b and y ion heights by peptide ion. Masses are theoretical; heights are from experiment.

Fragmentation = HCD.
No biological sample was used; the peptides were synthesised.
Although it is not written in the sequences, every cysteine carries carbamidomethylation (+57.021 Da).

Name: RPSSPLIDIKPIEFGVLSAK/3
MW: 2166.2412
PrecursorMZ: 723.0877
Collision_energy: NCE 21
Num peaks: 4
651.395 100 y(12)²⁺
866.473 100 b(8)
979.557 50 b(9)
1060.604 100 y(10)

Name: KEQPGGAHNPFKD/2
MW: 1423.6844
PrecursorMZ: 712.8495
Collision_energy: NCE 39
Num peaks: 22
134.045 6 y(1)
258.145 31 b(2)
262.140 100 y(2)
386.203 53 b(3)
403.201 44 b(8)²⁺
409.208 28 y(3)
460.223 81 b(9)²⁺
506.261 81 y(4)
508.749 19 b(10)²⁺
520.251 8 y(10)²⁺
597.299 6 b(6)
620.304 31 y(5)
668.336 25 b(7)
757.363 11 y(6)
805.395 25 b(8)
828.400 6 y(7)
885.421 6 y(8)
919.438 42 b(9)
942.443 17 y(9)
1016.491 6 b(10)
1039.496 72 y(10)
1163.559 8 b(11)

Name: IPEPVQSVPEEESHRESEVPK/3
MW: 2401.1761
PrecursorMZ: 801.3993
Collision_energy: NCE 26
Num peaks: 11
211.144 12 b(2)
244.166 50 y(2)
340.187 38 b(3)
688.351 75 y(6)
776.866 38 y(13)²⁺
869.916 25 y(15)²⁺
933.945 25 y(16)²⁺
1030.482 25 b(18)²⁺
1032.006 100 y(18)²⁺
1080.016 50 b(19)²⁺
1096.527 25 y(19)²⁺

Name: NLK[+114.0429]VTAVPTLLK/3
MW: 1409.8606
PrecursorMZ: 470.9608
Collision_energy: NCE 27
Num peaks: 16
147.113 6 y(1)
228.134 6 b(2)
260.197 4 y(2)
286.194 37 y(5)²⁺
335.729 3 y(6)²⁺
371.216 4 b(6)²⁺
373.281 3 y(3)
474.329 6 y(4)
569.341 4 b(4)
571.381 100 y(5)
592.374 4 y(10)²⁺
670.450 9 y(6)
741.425 31 b(6)
840.494 4 b(7)
842.535 8 y(8)
941.603 2 y(9)

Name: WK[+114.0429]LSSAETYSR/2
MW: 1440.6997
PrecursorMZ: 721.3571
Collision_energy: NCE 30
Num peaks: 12
175.119 4 y(1)
425.214 4 y(3)
429.224 12 b(2)
526.262 8 y(4)
542.309 14 b(3)
628.318 8 y(10)²⁺
655.305 4 y(5)
726.342 7 y(6)
813.374 14 y(7)
900.406 49 y(8)
1013.490 100 y(9)
1255.628 6 y(10)

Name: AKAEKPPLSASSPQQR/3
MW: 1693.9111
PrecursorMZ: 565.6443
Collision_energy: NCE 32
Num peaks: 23
175.119 10 y(1)
200.139 24 b(2)
264.648 14 y(4)²⁺
271.176 3 b(3)
313.187 5 b(6)²⁺
361.713 8 b(7)²⁺
400.219 4 b(4)
418.255 6 b(8)²⁺
431.236 6 y(3)
461.771 3 b(9)²⁺
528.289 36 y(4)
535.783 7 y(10)²⁺
584.309 100 y(11)²⁺
615.321 21 y(5)
648.357 16 y(12)²⁺
702.353 36 y(6)
712.878 3 y(13)²⁺
748.397 43 y(14)²⁺
773.390 21 y(7)
860.422 42 y(8)
973.506 5 y(9)
1070.559 9 y(10)
1167.612 22 y(11)

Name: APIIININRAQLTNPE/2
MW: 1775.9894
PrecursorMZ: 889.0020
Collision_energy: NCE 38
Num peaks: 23
148.060 2 y(1)
169.097 45 b(2)
245.113 100 y(2)
282.181 49 b(3)
359.156 5 y(3)
395.265 22 b(4)
508.349 4 b(5)
602.862 2 b(11)²⁺
622.392 3 b(6)
735.476 2 b(7)
928.485 3 y(8)
1005.620 4 b(9)
1042.528 9 y(9)
1076.657 3 b(10)
1155.612 5 y(10)
1204.716 5 b(11)
1269.655 18 y(11)
1317.800 3 b(12)
1382.739 19 y(12)
1418.848 3 b(13)
1495.823 9 y(13)
1532.891 9 b(14)
1608.907 3 y(14)

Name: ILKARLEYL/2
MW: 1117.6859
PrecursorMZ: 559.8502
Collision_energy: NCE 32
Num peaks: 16
132.102 8 y(1)
227.175 10 b(2)
295.165 8 y(2)
412.771 3 b(7)²⁺
426.307 2 b(4)
446.766 29 y(7)²⁺
494.303 6 b(8)²⁺
503.308 21 y(8)²⁺
582.409 3 b(5)
693.393 4 y(5)
695.493 2 b(6)
764.430 42 y(6)
824.535 14 b(7)
892.525 100 y(7)
987.599 7 b(8)
1005.609 31 y(8)

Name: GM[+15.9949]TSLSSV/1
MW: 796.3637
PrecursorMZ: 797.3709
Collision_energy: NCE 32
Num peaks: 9
205.064 100 b(2)
205.118 21 y(2)
292.150 26 y(3)
306.112 70 b(3)
393.144 43 b(4)
405.234 11 y(4)
506.228 25 b(5)
593.260 12 b(6)
680.292 9 b(7)